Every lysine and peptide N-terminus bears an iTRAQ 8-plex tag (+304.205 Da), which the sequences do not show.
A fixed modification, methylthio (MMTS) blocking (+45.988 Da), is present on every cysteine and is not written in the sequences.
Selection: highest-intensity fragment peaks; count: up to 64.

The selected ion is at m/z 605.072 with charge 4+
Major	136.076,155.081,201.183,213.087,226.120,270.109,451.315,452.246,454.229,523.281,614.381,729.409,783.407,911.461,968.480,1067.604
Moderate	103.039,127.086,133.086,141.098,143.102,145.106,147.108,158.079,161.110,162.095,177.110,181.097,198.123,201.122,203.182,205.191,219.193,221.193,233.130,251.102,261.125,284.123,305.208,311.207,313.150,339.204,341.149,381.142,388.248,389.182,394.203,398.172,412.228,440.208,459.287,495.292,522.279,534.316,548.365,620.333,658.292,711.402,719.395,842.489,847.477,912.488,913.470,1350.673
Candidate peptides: {"M(+15.99)APYQGPDAVPGALDYK": "99%"}
PTMs: oxidation on M1; Calculated mass: 2416.2558 Da; Intensity explained: 70%; Backbone bonds with an ion: 11 of 16; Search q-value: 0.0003; Protein: Alpha-actinin-4 (ACTN4, O43707); Protein positions: 883-899; Observed mass: 2416.259 Da; Residues whose order the peaks leave open: P7-V10, P11-A13
Annotation:
y1	451.315
y2	614.381
y3	729.409
y4	842.489
y7	1067.604
y7 2+	534.316
b1	452.246
b2	523.281
b3	620.333
b4	783.407
b5	911.461
b6	968.480
b10	1350.673
y3-H2O	711.402
b2-CH4SO	459.287
a2	495.292
internal-GP-CO	127.086
internal-GP	155.081
internal-PD	213.087
internal-PGA	226.120
internal-PY-CO	233.130
internal-PY	261.125
internal-GPD	270.109
internal-PDA	284.123
internal-PGAL	339.204
internal-PYQ	389.182
internal-PGALD	454.229
imm. Y	136.076

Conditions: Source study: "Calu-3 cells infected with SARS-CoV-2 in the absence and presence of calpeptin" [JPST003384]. The sample was taken from Homo sapiens. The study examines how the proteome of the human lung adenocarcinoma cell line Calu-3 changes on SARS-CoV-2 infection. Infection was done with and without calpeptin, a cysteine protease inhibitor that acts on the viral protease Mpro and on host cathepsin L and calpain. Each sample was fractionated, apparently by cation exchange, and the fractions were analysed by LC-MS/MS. Sample details: strain: Calu-3; material: cells. Proteins were digested with trypsin. MS used: TripleTOF 5600.